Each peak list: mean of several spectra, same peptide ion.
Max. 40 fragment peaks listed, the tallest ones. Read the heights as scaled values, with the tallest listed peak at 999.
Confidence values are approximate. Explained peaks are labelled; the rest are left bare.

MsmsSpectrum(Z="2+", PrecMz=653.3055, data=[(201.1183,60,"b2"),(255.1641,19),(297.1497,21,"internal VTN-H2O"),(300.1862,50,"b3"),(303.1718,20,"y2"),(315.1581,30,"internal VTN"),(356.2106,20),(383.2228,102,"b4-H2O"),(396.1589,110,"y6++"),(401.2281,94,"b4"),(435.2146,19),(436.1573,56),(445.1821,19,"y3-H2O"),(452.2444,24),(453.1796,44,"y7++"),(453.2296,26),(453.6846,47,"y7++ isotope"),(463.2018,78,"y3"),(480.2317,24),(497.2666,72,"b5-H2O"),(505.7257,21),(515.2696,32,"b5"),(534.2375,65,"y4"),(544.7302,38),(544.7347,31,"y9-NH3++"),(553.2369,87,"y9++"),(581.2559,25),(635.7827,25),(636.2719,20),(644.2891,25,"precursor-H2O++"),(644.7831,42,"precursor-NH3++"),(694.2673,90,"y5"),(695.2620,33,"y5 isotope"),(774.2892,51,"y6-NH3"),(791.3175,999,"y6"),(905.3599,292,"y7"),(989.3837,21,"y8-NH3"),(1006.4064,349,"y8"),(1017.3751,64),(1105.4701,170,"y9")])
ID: SIVTNPC[Carbamidomethyl]AC[Carbamidomethyl]QR (prob. 99%)
Mods: carbamidomethylation on C7 and carbamidomethylation on C9; Monoisotopic mass: 1304.5965 Da; Bonds covered: 8 of 10; Residues the ladder does not order: S1-I2, Q10-R11

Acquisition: The sample analysed here came from Zea mays. Ion dissociation was performed by CID.